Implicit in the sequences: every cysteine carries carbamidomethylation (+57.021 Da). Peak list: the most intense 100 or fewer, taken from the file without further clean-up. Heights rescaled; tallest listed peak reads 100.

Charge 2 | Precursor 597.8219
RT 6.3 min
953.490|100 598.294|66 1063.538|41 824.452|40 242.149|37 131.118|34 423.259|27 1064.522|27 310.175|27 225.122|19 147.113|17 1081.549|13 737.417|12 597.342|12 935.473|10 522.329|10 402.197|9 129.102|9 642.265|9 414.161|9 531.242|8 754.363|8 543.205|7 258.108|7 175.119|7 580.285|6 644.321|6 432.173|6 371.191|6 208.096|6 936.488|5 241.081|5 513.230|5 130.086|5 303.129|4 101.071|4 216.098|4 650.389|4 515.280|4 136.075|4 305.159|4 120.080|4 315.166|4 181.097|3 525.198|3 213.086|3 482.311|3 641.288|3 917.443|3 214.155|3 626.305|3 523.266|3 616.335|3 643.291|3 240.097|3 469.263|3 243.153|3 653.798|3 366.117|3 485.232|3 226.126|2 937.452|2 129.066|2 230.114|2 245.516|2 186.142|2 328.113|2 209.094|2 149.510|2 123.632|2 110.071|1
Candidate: IQESSQVLYK 99%
PTMs: none
Chemical formula: C53H87N13O18
Neutral mass: 1193.629 Da
Explained peaks:
m/z 953.490: y8
m/z 1063.538: y9-H2O
m/z 824.452: y7
m/z 242.149: b2
m/z 423.259: y3
m/z 1064.522: y9-NH3
m/z 310.175: y2
m/z 225.122: b2-NH3
m/z 147.113: y1
m/z 1081.549: y9
m/z 737.417: y6
m/z 935.473: y8-H2O
m/z 522.329: y4
m/z 402.197: int. SSQV
m/z 129.102: y1-H2O
m/z 258.108: int. QE
m/z 432.173: int. QESS
m/z 371.191: b3
m/z 130.086: y1-NH3
m/z 303.129: int. SSQ
m/z 101.071: Imm-Q
m/z 216.098: int. SQ
m/z 650.389: y5
m/z 136.075: Imm-Y
m/z 315.166: int. SQV
m/z 214.155: a2
m/z 240.097: int. QE-H2O
m/z 243.153: b2 isotope
m/z 226.126: b2-NH3 isotope
m/z 230.114: int. QE-CO

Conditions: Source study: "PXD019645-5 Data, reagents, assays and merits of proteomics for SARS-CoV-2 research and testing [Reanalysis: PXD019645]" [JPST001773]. Digested with trypsin. Which instrument? Orbitrap Fusion Lumos.